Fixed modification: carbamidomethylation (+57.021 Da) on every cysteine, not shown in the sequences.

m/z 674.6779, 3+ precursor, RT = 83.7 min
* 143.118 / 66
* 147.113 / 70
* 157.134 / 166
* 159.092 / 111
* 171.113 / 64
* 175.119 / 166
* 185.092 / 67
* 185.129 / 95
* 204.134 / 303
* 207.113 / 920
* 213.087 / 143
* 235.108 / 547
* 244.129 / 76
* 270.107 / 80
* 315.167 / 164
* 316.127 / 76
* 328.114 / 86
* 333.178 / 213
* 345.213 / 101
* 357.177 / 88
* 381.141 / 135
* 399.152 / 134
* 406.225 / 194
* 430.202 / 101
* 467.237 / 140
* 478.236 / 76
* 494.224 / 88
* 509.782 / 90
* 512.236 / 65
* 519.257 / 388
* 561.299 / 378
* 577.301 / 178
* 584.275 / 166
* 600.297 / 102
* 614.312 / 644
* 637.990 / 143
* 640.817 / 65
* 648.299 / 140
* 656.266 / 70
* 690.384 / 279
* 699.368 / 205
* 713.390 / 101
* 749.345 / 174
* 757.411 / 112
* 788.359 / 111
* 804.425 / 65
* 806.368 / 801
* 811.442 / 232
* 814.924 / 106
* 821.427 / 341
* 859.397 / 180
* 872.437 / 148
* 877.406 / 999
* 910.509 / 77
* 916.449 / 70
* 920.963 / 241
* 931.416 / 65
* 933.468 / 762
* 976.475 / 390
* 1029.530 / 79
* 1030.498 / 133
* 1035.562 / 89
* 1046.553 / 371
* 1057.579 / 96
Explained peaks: y8 (877.41) | a2 (207.11) | y7 (806.37) | b8 (933.47) | b2 (235.11) | y9 (976.48) | y4 (519.26) | b9 (1046.55) | y2 (204.13) | b6 (690.38) | y3 (333.18) | y8-H2O (859.40) | b5 (577.30) | y6 (749.35) | y3-H2O (315.17) | b8++ (467.24) | y5 (648.30) | Imm-W (159.09) | y7-H2O (788.36) | y8-H2O++ (430.20) | internal-LNE (357.18) | b9-NH3 (1029.53) | internal-DK (244.13) | internal-EW (316.13) | b8-NH3 (916.45) | y1 (147.11) | internal-VA-CO (143.12) | b7 (804.43) | internal-VA (171.11)
Candidate: AYVDKLNELVAGTEWEGK
Certainty: 99%
Also possible: nothing close
Mods: none
Monoisotopic mass: 2021.0106 Da
Error: +0.6 ppm
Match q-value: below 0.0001
Residues whose order the peaks leave open: A1-Y2, V3-K5

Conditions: The sample originates from Paracoccus denitrificans PD1222. Conditions of this sample: strain: PD1222; material: cells; time: mid-exponential phase; extract: SDS lysate, tryptic peptides (SP3). Protease used: trypsin. Acquired on Q Exactive.